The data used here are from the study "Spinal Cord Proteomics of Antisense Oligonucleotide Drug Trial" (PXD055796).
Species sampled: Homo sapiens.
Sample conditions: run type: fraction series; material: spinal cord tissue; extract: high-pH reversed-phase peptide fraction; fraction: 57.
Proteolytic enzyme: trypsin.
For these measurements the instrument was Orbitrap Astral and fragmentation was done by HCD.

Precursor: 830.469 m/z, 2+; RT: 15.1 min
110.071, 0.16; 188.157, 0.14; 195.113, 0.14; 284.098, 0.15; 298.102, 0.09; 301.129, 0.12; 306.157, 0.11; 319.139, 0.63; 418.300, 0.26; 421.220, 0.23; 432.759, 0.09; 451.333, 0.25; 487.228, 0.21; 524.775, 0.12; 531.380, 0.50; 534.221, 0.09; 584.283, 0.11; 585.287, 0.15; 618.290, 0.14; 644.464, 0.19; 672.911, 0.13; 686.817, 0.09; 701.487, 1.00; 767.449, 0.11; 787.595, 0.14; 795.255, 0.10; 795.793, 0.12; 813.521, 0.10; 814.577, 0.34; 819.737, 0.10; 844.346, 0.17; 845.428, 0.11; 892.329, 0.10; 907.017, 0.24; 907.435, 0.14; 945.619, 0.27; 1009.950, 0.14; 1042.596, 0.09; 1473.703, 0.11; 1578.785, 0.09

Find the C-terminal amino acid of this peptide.
Tyrosine (Y).

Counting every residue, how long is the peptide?
12 residues in total.

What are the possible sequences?
[+304.2071]-LILGLMMPPAHY (prob. 99%)

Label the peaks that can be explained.
110.071,H immonium
195.113,internal PP
301.129,y(2)-H2O
306.157,internal PAH
319.139,y(2)
418.300,b(1)
487.228,y(4)
531.380,b(2)
584.283,y(5)
644.464,b(3)
701.487,b(4)
814.577,b(5)
945.619,b(6)

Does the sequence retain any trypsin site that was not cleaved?
None.

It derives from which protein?
Annexin A6 (ANXA6, P08133), residues 428 to 439.

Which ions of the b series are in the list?
b1, b2, b3, b4, b5 and b6.

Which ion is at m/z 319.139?
What appears at m/z 319.139 is y(2), namely the last 2 residues (HY), charge 1+.